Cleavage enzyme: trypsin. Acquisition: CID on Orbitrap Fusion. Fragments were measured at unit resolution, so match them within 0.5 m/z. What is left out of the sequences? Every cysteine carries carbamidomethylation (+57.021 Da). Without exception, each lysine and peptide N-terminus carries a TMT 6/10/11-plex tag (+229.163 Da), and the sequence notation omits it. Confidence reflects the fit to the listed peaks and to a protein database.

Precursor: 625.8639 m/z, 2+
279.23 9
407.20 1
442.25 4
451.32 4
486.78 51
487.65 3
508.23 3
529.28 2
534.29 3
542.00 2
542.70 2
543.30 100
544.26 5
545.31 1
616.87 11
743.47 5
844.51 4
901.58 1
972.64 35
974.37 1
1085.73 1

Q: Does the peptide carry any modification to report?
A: No, none.

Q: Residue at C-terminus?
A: F = phenylalanine.

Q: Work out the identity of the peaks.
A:
ion	m/z
y2	279.23
y4	407.20
y5	508.23
b3	529.28
parent-H2O(2+)	616.87
b5	743.47
b6	844.51
b7	901.58
b8	972.64
b9	1085.73

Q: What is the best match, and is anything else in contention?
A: GLETLTGALF
Chance of being right: 99%

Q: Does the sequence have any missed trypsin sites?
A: Zero missed sites.

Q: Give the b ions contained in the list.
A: b3, b5, b6, b7, b8 and b9.

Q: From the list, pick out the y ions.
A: y2, y4 and y5.

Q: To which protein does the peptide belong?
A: Centromere/microtubule-binding protein cbf5 (PAPYR_3224, A0ABQ8UN45), residues 150 to 159.